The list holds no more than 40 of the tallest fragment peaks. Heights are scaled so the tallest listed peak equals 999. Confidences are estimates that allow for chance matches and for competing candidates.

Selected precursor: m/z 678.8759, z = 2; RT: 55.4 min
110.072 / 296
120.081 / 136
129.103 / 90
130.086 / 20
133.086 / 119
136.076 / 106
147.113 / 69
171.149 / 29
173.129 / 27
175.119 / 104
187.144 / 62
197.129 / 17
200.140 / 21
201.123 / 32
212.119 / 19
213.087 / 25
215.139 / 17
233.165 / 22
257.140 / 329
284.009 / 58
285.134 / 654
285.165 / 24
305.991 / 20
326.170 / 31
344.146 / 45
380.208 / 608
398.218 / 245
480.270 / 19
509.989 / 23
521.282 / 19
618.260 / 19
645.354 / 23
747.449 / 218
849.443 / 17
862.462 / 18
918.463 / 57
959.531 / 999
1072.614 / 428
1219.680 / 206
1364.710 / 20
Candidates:
#1 HFIPDLLFAQR (0.99)
PTMs: none | Error: +1.7 ppm | Explained intensity: 82% | Bonds covered: 6 of 10 | Source protein: Paired amphipathic helix protein Sin3a (SIN3A, Q96ST3) | Order not shown by the fragments: P4-D5, F8-Q10
Assigned peaks:
y(1): 175.119
y(4): 521.282
y(6): 747.449
y(8): 959.531
y(8) 2+: 480.270
y(9): 1072.614
y(10): 1219.680
b(2): 285.134
b(3): 398.218
y(2)-H2O: 285.165
b(3)-H2O: 380.208
a(2): 257.140
PD internal: 213.087
IPD internal: 326.170
Imm-H: 110.072
Imm-F: 120.081

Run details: This one is from Homo sapiens. Peptide fragmentation: HCD.